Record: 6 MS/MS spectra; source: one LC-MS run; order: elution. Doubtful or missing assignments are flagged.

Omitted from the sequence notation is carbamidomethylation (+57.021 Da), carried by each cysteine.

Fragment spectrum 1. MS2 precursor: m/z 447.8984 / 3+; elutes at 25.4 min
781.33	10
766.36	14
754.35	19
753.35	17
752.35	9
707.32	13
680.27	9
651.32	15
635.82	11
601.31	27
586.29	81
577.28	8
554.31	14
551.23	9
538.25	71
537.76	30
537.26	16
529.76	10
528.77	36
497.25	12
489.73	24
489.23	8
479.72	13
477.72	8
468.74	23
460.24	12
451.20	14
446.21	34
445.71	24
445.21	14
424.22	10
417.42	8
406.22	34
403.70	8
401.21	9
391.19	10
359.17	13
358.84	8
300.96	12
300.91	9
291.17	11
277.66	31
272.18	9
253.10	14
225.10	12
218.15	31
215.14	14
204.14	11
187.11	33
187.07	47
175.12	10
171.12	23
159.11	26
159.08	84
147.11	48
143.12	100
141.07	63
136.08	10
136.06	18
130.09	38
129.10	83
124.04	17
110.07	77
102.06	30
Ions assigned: no ion series assigned
Suggested sequence: no confident match

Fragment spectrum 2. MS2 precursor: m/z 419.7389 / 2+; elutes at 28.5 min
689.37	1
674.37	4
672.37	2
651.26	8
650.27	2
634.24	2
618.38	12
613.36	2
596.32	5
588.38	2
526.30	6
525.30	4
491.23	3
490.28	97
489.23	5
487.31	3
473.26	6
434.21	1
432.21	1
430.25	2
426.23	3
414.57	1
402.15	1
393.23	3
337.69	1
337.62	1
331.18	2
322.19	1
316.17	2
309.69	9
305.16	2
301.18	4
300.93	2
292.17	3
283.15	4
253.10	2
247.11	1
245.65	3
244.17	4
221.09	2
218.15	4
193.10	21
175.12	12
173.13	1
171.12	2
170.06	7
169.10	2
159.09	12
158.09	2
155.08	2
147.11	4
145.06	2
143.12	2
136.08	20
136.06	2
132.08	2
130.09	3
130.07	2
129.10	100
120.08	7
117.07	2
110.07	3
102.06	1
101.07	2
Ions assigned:
490.28,y4
193.10,a2
136.08,imm(Y)
618.38,y5
175.12,y1
309.69,y5^2
120.08,imm(F)
473.26,y4-NH3
301.18,y5-NH3^2
393.23,y3
292.17,int. YK
245.65,y4^2
305.16,y2-NH3
221.09,b2
169.10,int. PA
158.09,y1-NH3
331.18,b3-H2O
316.17,int. PAF
322.19,y2
Suggested sequence: GYKPAFR (0.85); something else (0.15)

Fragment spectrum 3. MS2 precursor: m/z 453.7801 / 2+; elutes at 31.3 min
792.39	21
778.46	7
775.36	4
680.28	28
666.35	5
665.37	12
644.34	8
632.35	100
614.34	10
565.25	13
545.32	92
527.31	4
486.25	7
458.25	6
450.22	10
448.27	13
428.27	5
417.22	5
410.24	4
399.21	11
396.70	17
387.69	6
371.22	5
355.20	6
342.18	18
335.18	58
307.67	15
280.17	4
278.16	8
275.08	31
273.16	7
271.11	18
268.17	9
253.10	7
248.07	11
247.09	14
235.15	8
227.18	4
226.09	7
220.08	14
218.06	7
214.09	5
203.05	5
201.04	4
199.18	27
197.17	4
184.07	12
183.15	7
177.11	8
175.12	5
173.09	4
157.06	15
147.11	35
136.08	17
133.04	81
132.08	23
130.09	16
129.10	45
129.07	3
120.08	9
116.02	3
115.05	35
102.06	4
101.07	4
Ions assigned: no ion series assigned
Suggested sequence: none found

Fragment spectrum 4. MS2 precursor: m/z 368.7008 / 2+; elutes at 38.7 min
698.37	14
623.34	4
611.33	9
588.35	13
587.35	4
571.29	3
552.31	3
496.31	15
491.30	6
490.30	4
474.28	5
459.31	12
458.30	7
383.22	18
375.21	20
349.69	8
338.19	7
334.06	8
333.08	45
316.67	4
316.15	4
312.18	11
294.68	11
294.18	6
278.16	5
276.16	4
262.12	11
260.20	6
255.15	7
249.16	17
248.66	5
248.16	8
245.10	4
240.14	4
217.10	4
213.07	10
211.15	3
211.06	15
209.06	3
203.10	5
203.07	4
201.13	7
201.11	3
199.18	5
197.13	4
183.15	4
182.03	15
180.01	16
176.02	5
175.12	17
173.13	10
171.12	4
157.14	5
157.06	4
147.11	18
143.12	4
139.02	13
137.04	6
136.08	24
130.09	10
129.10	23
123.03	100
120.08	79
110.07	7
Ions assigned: no ion series assigned
Suggested sequence: unknown

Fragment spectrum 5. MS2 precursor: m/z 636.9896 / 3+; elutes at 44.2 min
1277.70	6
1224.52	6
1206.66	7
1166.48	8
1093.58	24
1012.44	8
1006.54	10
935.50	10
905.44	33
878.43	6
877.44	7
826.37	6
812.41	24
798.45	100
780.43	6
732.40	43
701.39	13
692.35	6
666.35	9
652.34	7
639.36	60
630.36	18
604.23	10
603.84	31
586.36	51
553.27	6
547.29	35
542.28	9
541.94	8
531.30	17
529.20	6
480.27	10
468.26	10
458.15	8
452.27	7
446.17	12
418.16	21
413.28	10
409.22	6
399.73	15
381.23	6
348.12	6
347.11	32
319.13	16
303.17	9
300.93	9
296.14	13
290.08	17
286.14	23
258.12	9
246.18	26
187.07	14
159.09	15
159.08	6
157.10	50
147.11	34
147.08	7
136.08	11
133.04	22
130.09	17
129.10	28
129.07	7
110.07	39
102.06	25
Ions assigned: no ion series assigned
Suggested sequence: no peptide assigned

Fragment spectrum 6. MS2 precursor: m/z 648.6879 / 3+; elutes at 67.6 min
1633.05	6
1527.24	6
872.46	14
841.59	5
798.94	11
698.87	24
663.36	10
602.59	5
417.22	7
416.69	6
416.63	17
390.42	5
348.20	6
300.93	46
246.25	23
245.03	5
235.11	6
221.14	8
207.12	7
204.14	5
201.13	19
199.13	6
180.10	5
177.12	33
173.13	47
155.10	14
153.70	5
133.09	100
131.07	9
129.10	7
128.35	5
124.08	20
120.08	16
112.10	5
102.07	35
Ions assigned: no ion series assigned
Suggested sequence: unassigned

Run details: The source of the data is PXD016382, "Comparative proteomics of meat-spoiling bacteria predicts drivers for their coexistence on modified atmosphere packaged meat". Sample conditions: material: bacterial cells; medium: meat simulation medium; time: exponential growth phase. The digestion used trypsin. Instrument: Q Exactive HF-X; fragmentation: HCD.